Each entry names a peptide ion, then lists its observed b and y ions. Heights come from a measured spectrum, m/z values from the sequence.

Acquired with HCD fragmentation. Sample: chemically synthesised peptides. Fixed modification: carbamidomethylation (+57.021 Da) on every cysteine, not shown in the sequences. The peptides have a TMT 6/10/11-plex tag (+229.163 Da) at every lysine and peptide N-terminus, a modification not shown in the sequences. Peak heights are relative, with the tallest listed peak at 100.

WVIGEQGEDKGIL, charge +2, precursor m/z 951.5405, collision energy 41
416.25 100 b1
515.32 68 b2
628.40 20 b3
659.47 33 y4
685.42 11 b4
774.49 7 y5
800.94 3 b10^2
814.47 9 b5
829.45 6 b11^2
942.52 5 b6
960.56 7 y7
999.55 3 b7
1088.61 2 y8
1128.59 3 b8
1243.62 5 b9
1274.68 7 y10
1387.76 4 y11

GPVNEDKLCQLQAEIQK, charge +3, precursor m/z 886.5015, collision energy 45
287.19 79 b1
376.28 82 y1
384.24 14 b2
483.31 33 b3
504.33 64 y2
597.36 37 b4
599.85 26 b7^2
617.42 40 y3
656.39 15 b8^2
726.40 24 b5
736.40 16 b9^2
746.46 19 y4
800.43 28 b10^2
817.50 28 y5
841.43 100 b6
856.97 10 b11^2
921.00 11 b12^2
945.56 11 y6
956.52 6 b13^2
1021.04 2 b14^2
1058.64 8 y7
1137.63 3 y15^2
1141.61 1 b16^2
1198.68 8 b7
1311.77 4 b8
1346.73 3 y9
1471.80 2 b9
1599.86 2 b10

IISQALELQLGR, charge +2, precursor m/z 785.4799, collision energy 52
175.12 54 y1
232.14 18 y2
343.25 100 b1
345.22 15 y3
456.34 42 b2
473.28 7 y4
543.37 26 b3
586.37 16 y5
671.43 50 b4
742.47 46 b5
855.55 10 b6
899.53 3 y8
984.59 7 b7